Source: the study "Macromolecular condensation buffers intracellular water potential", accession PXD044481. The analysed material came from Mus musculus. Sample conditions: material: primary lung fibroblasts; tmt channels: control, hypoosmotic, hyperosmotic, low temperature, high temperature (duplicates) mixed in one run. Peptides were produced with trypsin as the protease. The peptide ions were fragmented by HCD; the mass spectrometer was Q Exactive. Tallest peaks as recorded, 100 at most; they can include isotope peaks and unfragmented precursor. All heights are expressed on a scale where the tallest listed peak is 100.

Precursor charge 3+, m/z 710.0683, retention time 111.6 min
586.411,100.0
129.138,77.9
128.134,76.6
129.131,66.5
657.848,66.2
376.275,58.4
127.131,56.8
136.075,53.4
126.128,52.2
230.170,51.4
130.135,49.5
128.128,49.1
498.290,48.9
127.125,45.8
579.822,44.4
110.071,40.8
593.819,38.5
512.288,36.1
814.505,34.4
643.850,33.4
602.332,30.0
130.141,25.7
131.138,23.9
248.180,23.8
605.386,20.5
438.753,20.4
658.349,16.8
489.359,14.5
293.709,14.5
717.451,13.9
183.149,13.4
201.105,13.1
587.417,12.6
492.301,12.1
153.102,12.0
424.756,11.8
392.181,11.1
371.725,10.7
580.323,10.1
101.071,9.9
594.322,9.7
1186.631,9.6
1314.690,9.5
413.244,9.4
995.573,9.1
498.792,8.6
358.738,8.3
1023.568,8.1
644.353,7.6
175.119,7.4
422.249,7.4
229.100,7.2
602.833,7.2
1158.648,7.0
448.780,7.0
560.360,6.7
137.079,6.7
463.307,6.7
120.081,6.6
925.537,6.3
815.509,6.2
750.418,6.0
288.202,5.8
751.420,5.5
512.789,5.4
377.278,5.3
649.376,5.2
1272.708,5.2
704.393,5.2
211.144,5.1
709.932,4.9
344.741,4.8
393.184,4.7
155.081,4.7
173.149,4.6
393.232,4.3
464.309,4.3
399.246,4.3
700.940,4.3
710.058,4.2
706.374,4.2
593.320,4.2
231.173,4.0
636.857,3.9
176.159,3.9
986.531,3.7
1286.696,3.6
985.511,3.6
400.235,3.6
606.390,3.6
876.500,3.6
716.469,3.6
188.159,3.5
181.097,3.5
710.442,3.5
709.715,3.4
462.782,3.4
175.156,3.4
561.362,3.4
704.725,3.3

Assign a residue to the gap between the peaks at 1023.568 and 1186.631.
A difference of 163.063 is observed; it matches tyrosine (Y), residue mass 163.063.

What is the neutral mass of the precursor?
Result 2127.183 Da; calc: (m/z − 1.00728) × 3.

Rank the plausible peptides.
(tmt)-K(tmt)EC(cam)FYQPMPLK(tmt)
Reliability: confident

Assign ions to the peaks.
imm Q 101.071, imm F 120.081, reporter ion 126.128, reporter ion 127.125, reporter ion 127.131, reporter ion 128.128, reporter ion 128.134, reporter ion 129.131, reporter ion 129.138, reporter ion 130.135, reporter ion 130.141, reporter ion 131.138, imm Y 136.075, imm Y M+1 137.079, internal PL-28 183.149, internal PM-28 201.105, internal PL 211.144, internal PM 229.100, tag ion 230.170, tag ion M+1 231.173, y3^2 293.709, b2^2 358.738, y1 376.275, y1 M+1 377.278, y5-17^2 399.246, b3^2 438.753, y2 489.359, b4^2 512.288, b4^2 M+1 512.789, y3 586.411, y3 M+1 587.417, b5^2 593.819, b5^2 M+1 594.322, b6^2 657.848, b6^2 M+1 658.349, precursor-17^3 704.393, precursor-17^3 M+1 704.725, b7^2 706.374, b2 716.469, y4 717.451, y5 814.505, y5 M+1 815.509, b3 876.500, y6-17 925.537, a4 995.573, b4 1023.568, b5 1186.631, a6 1286.696, b6 1314.690

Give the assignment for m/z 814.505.
m/z 814.505 is due to y5, that is, the last 5 residues (PMPLK), charge 1+.

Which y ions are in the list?
y1, y2, y3, y4 and y5.

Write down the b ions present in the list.
b2, b3, b4, b5, b6 and b7.